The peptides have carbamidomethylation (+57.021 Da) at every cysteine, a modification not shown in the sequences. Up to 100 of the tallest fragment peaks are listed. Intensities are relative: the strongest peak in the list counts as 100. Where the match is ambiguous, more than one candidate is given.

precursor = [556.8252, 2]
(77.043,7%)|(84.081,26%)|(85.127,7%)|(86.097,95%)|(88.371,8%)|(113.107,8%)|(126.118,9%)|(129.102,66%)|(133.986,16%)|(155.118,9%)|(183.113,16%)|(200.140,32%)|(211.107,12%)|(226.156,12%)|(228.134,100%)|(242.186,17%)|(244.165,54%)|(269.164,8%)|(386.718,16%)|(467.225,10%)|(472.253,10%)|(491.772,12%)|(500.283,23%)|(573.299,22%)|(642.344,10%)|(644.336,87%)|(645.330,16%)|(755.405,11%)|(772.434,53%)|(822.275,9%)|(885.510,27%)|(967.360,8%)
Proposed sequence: INLKATNNPK
Certainty: very strong
Modifications: none; Formula: C48H85N15O15; Monoisotopic mass: 1111.6350 Da; Precursor neutral mass: 1111.636 Da
Matched peaks: 84.081: imm K-NH3, 86.097: imm L/I, 129.102: y1-H2O, 200.140: a2, 211.107: b2-NH3, 226.156: y2-H2O, 228.134: b2, 242.186: internal-LK, 244.165: y2, 386.718: y7++, 472.253: y4, 491.772: y9-NH3++, 500.283: y9++, 573.299: y5, 644.336: y6, 755.405: y7-NH3, 772.434: y7, 885.510: y8

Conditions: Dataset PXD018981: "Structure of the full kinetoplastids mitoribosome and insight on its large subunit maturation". The study covers Leishmania tarentolae and Trypanosoma cruzi cruzi. Digestion protease: trypsin. Analysis was carried out on Q Exactive.